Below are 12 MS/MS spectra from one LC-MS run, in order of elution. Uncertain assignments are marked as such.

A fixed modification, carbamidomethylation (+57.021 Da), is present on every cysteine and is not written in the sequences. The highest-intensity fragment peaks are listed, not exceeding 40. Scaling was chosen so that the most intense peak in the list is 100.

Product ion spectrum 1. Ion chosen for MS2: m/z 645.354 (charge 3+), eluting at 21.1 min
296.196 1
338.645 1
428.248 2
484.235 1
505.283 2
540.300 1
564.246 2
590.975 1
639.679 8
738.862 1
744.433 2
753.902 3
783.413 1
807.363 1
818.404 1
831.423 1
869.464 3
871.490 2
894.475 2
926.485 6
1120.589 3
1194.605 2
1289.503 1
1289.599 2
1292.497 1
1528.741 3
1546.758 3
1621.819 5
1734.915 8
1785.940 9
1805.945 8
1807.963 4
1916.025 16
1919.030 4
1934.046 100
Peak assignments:
1120.589,y10
753.902,y14++
1621.819,y15
1734.915,y16
1805.945,y17
428.248,b4
871.490,b9
540.300,b11++
1194.605,b12
1546.758,b15
894.475,b17++
296.196,b3-NH3
1528.741,b15-H2O
639.679,p-NH3+++
1934.046,p
Proposed peptide: KAIDTITAGHADSHQLKK
Estimated confidence: very strong, 99%
Could also be: none close
Chemical formula: C83H140N26O27
Share of listed intensity explained: 71%
Species: Caulobacter vibrioides

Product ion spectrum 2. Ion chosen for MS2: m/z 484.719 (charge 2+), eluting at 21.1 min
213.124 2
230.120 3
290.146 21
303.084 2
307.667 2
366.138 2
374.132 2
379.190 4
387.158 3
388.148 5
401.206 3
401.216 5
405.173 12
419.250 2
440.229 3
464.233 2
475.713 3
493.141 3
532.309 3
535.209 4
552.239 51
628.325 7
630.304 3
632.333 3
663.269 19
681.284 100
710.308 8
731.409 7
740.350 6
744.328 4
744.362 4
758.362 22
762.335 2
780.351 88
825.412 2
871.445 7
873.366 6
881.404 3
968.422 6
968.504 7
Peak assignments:
290.146,y2
405.173,y3
552.239,y4
681.284,y5
780.351,y6
881.404,y7
387.158,y3-H2O
388.148,y3-NH3
535.209,y4-NH3
663.269,y5-H2O
762.335,y6-H2O
475.713,p-H2O++
Proposed peptide: STVEFDDR
Estimated confidence: very strong, 99%
Could also be: none close
Chemical formula: C40H61N11O17
Share of listed intensity explained: 70%
Species: Caulobacter vibrioides

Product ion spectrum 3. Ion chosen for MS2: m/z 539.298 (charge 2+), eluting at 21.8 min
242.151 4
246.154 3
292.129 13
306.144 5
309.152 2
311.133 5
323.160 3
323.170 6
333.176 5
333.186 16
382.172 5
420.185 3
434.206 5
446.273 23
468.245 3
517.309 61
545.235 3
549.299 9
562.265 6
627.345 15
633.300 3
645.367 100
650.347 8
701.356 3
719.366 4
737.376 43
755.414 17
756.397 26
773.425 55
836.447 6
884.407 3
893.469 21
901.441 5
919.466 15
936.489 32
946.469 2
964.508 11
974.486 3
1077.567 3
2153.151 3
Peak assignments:
549.299,y5
650.347,y6
737.376,y7
836.447,y8
893.469,y9
964.508,y10
242.151,b3
719.366,y7-H2O
Proposed peptide: LAGVSTSTVSR
Estimated confidence: very strong, 99%
Could also be: none close
Chemical formula: C44H80N14O17
Share of listed intensity explained: 19%
Species: Caulobacter vibrioides
Probable second peptide in the scan: AAYQQALSAR, 2+, precursor 539.79. Ions: b3 306.144, y3 333.186, b4 434.206, y4 446.273, y5 517.309, b5 562.265, b6 633.300, y6 645.367, y7 773.425, y8 936.489

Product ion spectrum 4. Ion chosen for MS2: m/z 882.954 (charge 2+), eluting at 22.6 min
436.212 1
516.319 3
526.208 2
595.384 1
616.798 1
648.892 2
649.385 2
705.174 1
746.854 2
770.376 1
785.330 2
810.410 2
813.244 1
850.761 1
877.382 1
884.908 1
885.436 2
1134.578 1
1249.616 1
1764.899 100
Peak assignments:
516.319,y4
770.376,b7
1134.578,b11
1249.616,b12
616.798,b12-NH3++
1764.899,p
Proposed peptide: TSQRPAEGHAVDELVR
Estimated confidence: weak, 60%
Could also be: none close

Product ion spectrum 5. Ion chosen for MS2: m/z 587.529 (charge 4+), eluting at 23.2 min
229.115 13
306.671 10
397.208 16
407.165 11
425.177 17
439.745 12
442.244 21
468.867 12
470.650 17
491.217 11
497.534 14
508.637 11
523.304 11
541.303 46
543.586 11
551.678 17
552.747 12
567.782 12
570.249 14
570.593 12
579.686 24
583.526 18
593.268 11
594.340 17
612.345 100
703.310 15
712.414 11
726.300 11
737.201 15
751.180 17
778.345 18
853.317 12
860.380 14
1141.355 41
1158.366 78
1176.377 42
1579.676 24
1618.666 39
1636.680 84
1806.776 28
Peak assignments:
442.244,y4
541.303,y5
612.345,y6
726.300,b12++
1579.676,b13
1636.680,b14
1806.776,b16
523.304,y5-H2O
594.340,y6-H2O
439.745,y9-H2O++
1618.666,b14-H2O
Proposed peptide: EDAHYVM[Oxidation]HLHSDQGVAVSAHK
Estimated confidence: strong, 90%
Could also be: none close
Chemical formula: C100H151N31O33S
Share of listed intensity explained: 43%
Species: Caulobacter vibrioides

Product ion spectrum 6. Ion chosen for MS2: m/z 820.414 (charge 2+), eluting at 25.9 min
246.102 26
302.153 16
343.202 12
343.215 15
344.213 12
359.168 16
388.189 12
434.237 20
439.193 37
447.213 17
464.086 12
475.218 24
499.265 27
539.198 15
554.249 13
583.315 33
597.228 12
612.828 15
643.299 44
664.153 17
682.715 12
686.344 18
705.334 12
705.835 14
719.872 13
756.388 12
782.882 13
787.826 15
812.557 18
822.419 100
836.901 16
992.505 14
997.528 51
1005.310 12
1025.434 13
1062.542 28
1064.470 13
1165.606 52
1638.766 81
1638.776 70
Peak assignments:
343.215,y3
997.528,y9
499.265,y9++
1165.606,y11
583.315,y11++
388.189,b5
475.218,b6
643.299,b8
554.249,b7-H2O
Proposed peptide: SSAAASPAPVQMAQPAR
Estimated confidence: strong, 90%
Could also be: none close
Chemical formula: C68H114N22O23S
Share of listed intensity explained: 28%
Species: Caulobacter vibrioides

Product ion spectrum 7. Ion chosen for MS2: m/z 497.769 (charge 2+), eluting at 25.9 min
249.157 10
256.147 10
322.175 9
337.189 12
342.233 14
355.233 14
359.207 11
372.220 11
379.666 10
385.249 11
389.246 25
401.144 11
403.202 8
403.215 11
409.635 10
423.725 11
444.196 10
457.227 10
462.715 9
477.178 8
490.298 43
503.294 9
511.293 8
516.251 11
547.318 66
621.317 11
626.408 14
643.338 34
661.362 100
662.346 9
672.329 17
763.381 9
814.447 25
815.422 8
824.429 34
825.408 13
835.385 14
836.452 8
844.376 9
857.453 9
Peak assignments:
389.246,y3
490.298,y4
547.318,y5
661.362,y6
824.429,y7
372.220,y3-NH3
322.175,y6-H2O++
Proposed peptide: GLYNGTLTR
Estimated confidence: very strong, 99%
Could also be: none close
Chemical formula: C43H71N13O14
Share of listed intensity explained: 43%
Species: Caulobacter vibrioides

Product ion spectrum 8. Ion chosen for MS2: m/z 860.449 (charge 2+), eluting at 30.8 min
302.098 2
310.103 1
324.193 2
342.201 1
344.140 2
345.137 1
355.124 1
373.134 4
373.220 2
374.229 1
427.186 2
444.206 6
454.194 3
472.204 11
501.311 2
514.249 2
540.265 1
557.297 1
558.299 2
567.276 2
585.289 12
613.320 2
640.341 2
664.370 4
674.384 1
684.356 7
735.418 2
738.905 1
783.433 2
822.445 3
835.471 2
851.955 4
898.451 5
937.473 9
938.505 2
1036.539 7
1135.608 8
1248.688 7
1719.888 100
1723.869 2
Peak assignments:
373.220,y3
501.311,y4
664.370,y5
735.418,y6
822.445,y7
937.473,y8
1036.539,y9
1135.608,y10
1248.688,y11
674.384,y12++
738.905,y13++
373.134,b4
472.204,b5
585.289,b6
684.356,b7
898.451,b9
355.124,b4-H2O
454.194,b5-H2O
567.276,b6-H2O
444.206,a5
1719.888,p
302.098,int. GDE
324.193,int. EVL-H2O
342.201,int. EVL
Proposed peptide: AGDEVLVVDSAYKPTR
Estimated confidence: very strong, 99%
Could also be: none close
Chemical formula: C75H122N20O26
Share of listed intensity explained: 87%
Species: Caulobacter vibrioides

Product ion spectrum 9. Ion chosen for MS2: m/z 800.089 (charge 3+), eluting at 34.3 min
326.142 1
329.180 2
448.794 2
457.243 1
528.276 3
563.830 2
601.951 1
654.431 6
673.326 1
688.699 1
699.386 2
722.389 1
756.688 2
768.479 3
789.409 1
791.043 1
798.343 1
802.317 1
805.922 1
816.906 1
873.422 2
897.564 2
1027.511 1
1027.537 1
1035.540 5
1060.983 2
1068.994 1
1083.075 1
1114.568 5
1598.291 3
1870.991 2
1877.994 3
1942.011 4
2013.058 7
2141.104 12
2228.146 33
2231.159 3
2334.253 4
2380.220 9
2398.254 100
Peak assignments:
654.431,y6
768.479,y7
448.794,y8++
805.922,y14++
1870.991,y16
1942.011,y17
2013.058,y18
1035.540,y19++
2141.104,y20
2228.146,y21
1114.568,y21++
329.180,b4
457.243,b6
528.276,b7
2398.254,p
Proposed peptide: GISAGAALM[Oxidation]VDRDNDKNPVVALR
Estimated confidence: strong, 90%
Could also be: none close
Chemical formula: C100H172N32O34S
Share of listed intensity explained: 78%
Species: Caulobacter vibrioides

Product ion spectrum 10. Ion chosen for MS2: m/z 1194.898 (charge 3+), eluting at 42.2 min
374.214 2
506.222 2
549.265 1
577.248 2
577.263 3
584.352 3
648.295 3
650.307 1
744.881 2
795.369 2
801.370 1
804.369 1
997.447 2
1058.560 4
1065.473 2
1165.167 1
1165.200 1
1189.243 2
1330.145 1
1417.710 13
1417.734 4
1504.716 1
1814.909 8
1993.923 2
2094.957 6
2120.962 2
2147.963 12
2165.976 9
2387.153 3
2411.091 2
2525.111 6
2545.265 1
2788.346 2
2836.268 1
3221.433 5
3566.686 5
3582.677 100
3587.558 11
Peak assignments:
374.214,y4
584.352,y6
1058.560,y10
1417.710,y13
744.881,y14++
1814.909,y18
1330.145,y25++
2788.346,y26
506.222,b5
577.263,b6
648.295,b7
795.369,b8
1993.923,b19
997.447,b19++
2094.957,b20
2165.976,b21
2525.111,b24
2836.268,b27
2147.963,b21-H2O
549.265,a6
1189.243,p-NH3+++
3582.677,p
Proposed peptide: EAYAAAAFEDRPPTDYPGATAPFDPVDYPLGAAR
Estimated confidence: strong, 90%
Could also be: none close
Chemical formula: C163H232N40O52
Share of listed intensity explained: 81%
Species: Caulobacter vibrioides

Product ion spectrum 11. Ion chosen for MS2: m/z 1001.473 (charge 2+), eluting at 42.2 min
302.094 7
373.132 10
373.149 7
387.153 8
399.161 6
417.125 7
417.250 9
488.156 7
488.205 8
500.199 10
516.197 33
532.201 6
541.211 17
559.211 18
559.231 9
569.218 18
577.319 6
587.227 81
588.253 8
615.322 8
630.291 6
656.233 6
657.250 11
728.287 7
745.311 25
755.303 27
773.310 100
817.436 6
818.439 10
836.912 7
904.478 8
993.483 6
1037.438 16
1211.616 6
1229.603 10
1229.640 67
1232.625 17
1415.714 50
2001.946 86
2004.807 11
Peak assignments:
417.250,y3
817.436,y7
904.478,y8
1229.640,y11
615.322,y11++
1415.714,y12
836.912,y15++
387.153,b4
516.197,b5
587.227,b6
773.310,b7
1211.616,y11-H2O
569.218,b6-H2O
755.303,b7-H2O
745.311,a7
2001.946,p
Proposed peptide: DVDGEAWPDLSESALIER
Estimated confidence: strong, 90%
Could also be: none close
Chemical formula: C86H132N22O33
Share of listed intensity explained: 70%
Species: Caulobacter vibrioides

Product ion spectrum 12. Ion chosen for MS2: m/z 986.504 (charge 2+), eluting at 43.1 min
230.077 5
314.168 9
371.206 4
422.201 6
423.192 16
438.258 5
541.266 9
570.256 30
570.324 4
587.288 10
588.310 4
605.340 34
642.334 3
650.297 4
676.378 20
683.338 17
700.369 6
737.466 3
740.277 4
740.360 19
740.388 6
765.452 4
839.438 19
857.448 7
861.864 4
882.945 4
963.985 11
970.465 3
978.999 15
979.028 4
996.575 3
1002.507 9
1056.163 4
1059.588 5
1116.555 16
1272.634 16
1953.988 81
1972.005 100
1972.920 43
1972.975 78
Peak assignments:
605.340,y5
676.378,y6
839.438,y7
1002.507,y8
1116.555,y9
1272.634,y11
587.288,b5
700.369,b6
588.310,y5-NH3
422.201,b4-H2O
423.192,b4-NH3
570.256,b5-NH3
683.338,b6-NH3
740.360,b7-NH3
1972.005,p
Proposed peptide: QPVDFLGVNYYAPAYVR
Estimated confidence: strong, 90%
Could also be: none close
Chemical formula: C94H134N22O25
Share of listed intensity explained: 50%
Species: Caulobacter vibrioides

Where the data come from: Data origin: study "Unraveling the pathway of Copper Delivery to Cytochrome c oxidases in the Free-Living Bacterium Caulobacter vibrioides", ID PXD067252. The sample under study is from Caulobacter vibrioides NA1000. The study examines how Caulobacter vibrioides delivers copper to its aa3-type and cbb3-type cytochrome c oxidases, including the roles of the FixI ATPase, the PccA chaperone, CtaG and the outer membrane receptor TccA. Label-free proteomics compared whole-cell proteomes of wild type and Cu-trafficking or oxidase mutants, and of cells grown aerobically or microaerobically in PYE medium. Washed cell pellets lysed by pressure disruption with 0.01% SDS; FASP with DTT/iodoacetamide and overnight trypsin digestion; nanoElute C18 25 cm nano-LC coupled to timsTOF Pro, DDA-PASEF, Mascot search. The sample: strain: NA1000; material: whole cells. The peptides result from digestion with trypsin. MS instrument: timsTOF Pro.